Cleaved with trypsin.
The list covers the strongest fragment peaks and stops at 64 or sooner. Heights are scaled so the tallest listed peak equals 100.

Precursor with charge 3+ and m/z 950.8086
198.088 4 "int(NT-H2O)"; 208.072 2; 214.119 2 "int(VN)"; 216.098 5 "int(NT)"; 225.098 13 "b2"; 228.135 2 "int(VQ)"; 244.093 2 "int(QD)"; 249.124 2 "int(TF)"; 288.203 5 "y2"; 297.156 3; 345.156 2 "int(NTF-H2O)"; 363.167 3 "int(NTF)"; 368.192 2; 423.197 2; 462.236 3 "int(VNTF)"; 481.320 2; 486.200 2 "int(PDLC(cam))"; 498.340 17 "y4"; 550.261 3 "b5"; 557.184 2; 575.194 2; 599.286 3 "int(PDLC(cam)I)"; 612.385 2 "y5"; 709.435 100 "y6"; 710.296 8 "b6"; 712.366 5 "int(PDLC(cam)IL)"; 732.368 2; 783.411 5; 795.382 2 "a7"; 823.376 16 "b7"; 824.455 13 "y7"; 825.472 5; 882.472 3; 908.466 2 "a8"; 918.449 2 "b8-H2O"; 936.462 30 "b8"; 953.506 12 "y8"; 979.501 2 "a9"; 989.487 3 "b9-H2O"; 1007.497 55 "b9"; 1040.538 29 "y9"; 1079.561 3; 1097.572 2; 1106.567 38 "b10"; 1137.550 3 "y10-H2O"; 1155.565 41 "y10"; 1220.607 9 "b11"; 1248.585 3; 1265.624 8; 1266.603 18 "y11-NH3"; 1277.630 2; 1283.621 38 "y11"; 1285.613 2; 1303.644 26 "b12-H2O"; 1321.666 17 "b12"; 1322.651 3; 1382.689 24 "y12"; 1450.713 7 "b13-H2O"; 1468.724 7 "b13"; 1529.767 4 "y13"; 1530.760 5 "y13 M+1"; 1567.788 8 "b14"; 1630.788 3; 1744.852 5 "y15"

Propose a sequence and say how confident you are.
{"SHPDLC(cam)ILAVNTFVQDSEDPNPLIR": "99%"}

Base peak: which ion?
The peak at m/z 709.435 is y6: the last 6 residues (PNPLIR), charge 1+.

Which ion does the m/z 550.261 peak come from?
That's b5 at m/z 550.261, in other words the first 5 residues (SHPDL), charge 1+.